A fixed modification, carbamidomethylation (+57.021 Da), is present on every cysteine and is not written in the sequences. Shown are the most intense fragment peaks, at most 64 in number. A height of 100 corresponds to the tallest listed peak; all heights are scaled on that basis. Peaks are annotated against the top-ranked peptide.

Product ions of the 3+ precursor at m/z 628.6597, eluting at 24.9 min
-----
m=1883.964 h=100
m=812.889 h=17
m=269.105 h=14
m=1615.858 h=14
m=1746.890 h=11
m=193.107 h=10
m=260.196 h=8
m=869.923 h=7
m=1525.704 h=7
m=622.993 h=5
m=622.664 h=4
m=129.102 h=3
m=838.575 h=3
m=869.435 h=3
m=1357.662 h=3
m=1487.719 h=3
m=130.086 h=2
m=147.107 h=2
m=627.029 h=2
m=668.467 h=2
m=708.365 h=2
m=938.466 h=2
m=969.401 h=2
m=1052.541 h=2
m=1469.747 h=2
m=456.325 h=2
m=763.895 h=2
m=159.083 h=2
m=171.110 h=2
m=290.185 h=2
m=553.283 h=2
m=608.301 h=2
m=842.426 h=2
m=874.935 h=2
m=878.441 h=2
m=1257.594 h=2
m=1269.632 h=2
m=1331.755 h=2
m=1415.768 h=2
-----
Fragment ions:
260.196  y2+
1415.768  y13+
708.365  y13++
1615.858  y15+
1746.890  y16+
269.105  b2+
969.401  b9+
1525.704  b14+
812.889  b15++
869.435  b16++
129.102  y1-H2O+
130.086  y1-NH3+
622.664  prec-H2O+++
622.993  prec-NH3+++
1883.964  prec+
Matches: {"HMSLNAEADRIESAVLK": "90%"}
Mods: none | Elemental formula: C79H134N24O27S | Monoisotopic mass: 1882.9571 Da | Precursor mass error: +0.1 ppm | Bonds covered: 7 of 16

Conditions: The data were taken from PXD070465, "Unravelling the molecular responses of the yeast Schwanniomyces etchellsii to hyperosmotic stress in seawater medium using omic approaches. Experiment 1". Digest: trypsin. The instrument used was TripleTOF 6600+.